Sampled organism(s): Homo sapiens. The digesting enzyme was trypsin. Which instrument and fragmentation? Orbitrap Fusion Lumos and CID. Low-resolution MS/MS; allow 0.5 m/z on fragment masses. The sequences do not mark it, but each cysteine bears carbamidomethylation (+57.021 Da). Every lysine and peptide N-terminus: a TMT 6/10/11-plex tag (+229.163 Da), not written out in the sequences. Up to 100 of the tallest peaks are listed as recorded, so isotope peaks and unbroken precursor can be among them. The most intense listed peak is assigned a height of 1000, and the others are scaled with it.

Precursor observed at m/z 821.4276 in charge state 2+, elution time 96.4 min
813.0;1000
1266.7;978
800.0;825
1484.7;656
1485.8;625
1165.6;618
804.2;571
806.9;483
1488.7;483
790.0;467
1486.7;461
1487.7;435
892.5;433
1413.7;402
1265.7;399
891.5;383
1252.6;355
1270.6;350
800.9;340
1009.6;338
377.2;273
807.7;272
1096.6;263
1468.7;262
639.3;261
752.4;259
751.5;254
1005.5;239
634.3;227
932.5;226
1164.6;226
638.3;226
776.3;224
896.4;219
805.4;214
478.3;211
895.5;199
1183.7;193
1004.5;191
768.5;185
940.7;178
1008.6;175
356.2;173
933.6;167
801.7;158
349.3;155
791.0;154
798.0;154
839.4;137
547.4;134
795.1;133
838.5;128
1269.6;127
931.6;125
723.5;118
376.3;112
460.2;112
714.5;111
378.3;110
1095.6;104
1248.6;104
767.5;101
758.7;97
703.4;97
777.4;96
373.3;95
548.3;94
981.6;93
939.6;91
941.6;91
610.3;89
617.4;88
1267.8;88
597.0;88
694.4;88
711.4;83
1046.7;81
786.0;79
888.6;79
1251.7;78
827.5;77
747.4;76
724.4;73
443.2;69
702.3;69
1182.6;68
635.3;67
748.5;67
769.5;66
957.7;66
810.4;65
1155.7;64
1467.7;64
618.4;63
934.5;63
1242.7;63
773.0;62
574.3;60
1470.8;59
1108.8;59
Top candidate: FTCLSGLSSSPTR
How sure: 0.99
Mods: only the fixed ones
Elemental formula: C67[13C]4H117N18[15N]O23S
Calculated mass: 1640.8395 Da
Share of listed intensity explained: 25%
Bond coverage: 11 of 12
Source protein: DNA helicase MCM9 (MCM9, Q9NXL9)
Measured neutral mass: 1640.841 Da
Order taken from the database: P11-T12
Assignments:
m/z 349.3: a1
m/z 356.2: y3-17
m/z 373.3: y3
m/z 377.2: b1
m/z 443.2: y4-17
m/z 460.2: y4 or b2-18
m/z 478.3: b2
m/z 547.4: y5
m/z 610.3: a3
m/z 617.4: y6-17
m/z 634.3: y6
m/z 635.3: y6 M+1
m/z 638.3: b3
m/z 723.5: a4
m/z 747.4: y7
m/z 751.5: b4
m/z 804.2: y8
m/z 810.4: a5
m/z 838.5: b5
m/z 891.5: y9
m/z 895.5: b6
m/z 1004.5: y10
m/z 1008.6: b7
m/z 1095.6: b8
m/z 1164.6: y11
m/z 1182.6: b9
m/z 1248.6: y12-17
m/z 1251.7: b10-18
m/z 1265.7: y12
m/z 1269.6: b10
m/z 1467.7: b12